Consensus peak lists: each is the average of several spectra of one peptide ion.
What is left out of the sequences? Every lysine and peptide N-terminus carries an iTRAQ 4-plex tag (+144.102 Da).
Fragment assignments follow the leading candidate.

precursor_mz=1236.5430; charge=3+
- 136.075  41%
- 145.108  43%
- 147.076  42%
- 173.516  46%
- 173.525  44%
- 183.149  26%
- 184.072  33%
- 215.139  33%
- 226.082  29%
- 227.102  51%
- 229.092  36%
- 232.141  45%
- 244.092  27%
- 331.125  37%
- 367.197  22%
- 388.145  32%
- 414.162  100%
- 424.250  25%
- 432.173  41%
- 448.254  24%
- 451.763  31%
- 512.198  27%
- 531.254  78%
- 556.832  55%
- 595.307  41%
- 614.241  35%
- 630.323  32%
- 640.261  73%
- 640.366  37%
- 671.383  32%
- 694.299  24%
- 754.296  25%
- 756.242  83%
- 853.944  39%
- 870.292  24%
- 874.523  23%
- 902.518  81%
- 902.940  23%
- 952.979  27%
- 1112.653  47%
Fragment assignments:
147.076  y1 +Q
756.242  y6
870.292  y7 +N
232.141  b1 +S
531.254  b4 +PSD
630.323  b5 +V
902.518  b6 +K
451.763  b6^2
1112.653  b8 +PL
556.832  b8^2
902.940  b14^2
244.092  y2-18
331.125  y3-98
432.173  y4-98
853.944  b14-98^2
874.523  a6
227.102  int. PE
671.383  int. PSDVK
145.108  whole tag
Suggested sequence: SPSDVKPLPS(+79.97)PDTDVPLS(+79.97)SVEIENPETS(+79.97)DQ
P(correct): 0.40
Other contenders: SPSDVKPLPS(+79.97)PDTDVPLSS(+79.97)VEIENPETS(+79.97)DQ, 0.35; anything else, 0.25
The site of the modification is ambiguous.

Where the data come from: Species sampled: Plasmodium falciparum. The data were collected using HCD fragmentation.